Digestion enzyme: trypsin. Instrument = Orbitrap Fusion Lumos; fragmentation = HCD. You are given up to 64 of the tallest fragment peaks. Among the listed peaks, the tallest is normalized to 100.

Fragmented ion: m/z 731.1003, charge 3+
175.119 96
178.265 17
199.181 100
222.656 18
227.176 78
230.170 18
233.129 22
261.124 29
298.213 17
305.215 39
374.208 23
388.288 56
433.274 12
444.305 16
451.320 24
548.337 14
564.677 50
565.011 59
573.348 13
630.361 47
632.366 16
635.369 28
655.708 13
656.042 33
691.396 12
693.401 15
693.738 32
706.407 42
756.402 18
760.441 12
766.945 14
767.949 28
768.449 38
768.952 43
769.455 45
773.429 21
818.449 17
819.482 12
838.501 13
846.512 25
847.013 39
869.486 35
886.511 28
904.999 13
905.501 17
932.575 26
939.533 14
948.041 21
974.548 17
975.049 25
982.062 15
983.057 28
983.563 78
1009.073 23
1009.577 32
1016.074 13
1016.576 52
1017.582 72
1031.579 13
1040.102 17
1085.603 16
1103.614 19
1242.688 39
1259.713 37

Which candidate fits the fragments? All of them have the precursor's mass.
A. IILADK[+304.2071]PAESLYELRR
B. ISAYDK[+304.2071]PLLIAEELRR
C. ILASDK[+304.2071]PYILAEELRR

Answer: C

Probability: 0.99
Annotated peaks: 175.119 = y1; 444.305 = y3; 222.656 = y3++; 573.348 = y4; 773.429 = y6; 886.511 = y7; 1259.713 = y10; 630.361 = y10++; 846.512 = y11++; 983.057 = y14++; 655.708 = y14+++; 693.401 = y15+++; 227.176 = b2; 298.213 = b3; 932.575 = b6; 756.402 = y6-NH3; 869.486 = y7-NH3; 1242.688 = y10-NH3; 974.548 = y14-NH3++; 199.181 = a2; 374.208 = PYI internal; 635.369 = SDK[+304.2071] internal; 706.407 = ASDK[+304.2071] internal; 305.215 = tag ion; 693.738 = y15+++ 13C; 847.013 = y11++ 13C; 975.049 = y14-NH3++ 13C